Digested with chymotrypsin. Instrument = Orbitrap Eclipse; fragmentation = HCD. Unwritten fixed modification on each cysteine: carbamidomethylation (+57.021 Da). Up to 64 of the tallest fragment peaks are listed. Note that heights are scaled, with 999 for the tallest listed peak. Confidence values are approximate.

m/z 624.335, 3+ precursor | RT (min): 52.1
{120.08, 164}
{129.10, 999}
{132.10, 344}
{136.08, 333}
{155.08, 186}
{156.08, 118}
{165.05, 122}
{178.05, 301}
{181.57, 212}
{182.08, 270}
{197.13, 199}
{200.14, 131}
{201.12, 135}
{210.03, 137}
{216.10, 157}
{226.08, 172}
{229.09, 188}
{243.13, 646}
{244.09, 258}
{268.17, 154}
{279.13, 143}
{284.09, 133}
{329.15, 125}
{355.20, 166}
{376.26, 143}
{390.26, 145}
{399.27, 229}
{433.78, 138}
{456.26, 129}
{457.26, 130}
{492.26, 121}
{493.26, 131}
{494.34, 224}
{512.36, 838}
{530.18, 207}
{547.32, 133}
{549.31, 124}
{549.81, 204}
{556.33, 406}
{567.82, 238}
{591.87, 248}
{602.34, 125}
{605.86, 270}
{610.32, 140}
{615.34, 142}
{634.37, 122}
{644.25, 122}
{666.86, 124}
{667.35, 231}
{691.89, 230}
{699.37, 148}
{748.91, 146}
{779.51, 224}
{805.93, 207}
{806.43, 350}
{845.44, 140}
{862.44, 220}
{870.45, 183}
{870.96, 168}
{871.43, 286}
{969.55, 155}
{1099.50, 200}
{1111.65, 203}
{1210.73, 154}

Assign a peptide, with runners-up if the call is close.
AAKKIPGISSTGVGDGGNEL
Reliability: 0.99

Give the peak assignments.
y1 at 132.10 | b4++ at 200.14 | int GGN at 229.09 | y2-H2O at 243.13 | int IPG at 268.17 | int GVGD at 329.15 | int PGIS at 355.20 | b8++ at 390.26 | b4 at 399.27 | b9++ at 433.78 | b5-H2O at 494.34 | b5 at 512.36 | b12-H2O++ at 547.32 | b12++ at 556.33 | b13++ at 605.86 | b14++ at 634.37 | y7-NH3 at 644.25 | b15++ at 691.89 | b17++ at 748.91 | b8 at 779.51 | b18++ at 805.93 | b18++ iso1 at 806.43 | b19++ at 870.45 | b12 at 1111.65

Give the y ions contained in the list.
y1.

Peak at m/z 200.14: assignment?
The signal at m/z 200.14 corresponds to b4++, namely the first 4 residues (AAKK), charge 2+.

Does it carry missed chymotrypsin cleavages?
No, none.